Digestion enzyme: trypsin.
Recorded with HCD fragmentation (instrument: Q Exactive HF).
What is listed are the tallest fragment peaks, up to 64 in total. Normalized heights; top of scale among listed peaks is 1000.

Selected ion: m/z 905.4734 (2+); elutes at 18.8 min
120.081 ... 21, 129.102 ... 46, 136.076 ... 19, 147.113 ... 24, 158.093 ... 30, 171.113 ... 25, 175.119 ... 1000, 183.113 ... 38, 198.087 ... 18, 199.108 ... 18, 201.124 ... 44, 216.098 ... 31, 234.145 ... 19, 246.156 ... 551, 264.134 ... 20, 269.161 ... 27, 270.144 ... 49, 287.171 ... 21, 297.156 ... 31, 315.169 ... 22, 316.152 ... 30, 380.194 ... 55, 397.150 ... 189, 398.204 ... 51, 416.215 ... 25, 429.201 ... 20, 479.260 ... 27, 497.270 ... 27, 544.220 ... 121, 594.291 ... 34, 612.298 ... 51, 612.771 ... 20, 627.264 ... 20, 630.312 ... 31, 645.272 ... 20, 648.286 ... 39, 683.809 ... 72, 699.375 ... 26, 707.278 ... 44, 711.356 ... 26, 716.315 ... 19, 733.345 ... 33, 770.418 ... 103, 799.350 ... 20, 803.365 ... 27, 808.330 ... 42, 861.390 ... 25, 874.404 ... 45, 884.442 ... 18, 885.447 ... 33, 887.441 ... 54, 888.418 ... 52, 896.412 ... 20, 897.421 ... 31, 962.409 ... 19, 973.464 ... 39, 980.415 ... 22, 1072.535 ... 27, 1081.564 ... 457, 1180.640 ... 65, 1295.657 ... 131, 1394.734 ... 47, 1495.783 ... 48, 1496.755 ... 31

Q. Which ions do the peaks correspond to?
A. 175.119 [y1], 699.375 [y6], 770.418 [y7], 885.447 [y8], 1081.564 [y10], 1180.640 [y11], 1295.657 [y12], 1394.734 [y13], 1495.783 [y14], 216.098 [b3], 315.169 [b4], 416.215 [b5], 630.312 [b7], 158.093 [y1-17], 198.087 [b3-18], 297.156 [b4-18], 398.204 [b5-18], 497.270 [b6-18], 612.298 [b7-18], 287.171 [a4], 183.113 [internal VT-18], 201.124 [internal VT], 316.152 [internal TVD]

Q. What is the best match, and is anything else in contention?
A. AGSVTVDVPVDAGPQLER - 0.99

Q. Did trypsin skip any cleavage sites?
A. Zero missed sites.

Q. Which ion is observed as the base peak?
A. m/z 175.119 is assigned as y1, that is, the last residue (R), charge 1+.

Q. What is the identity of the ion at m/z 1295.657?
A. m/z: 1295.657 | Ion: y12 | Description: the last 12 residues (DVPVDAGPQLER), charge 1+

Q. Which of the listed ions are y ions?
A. y1, y6, y7, y8, y10, y11, y12, y13 and y14.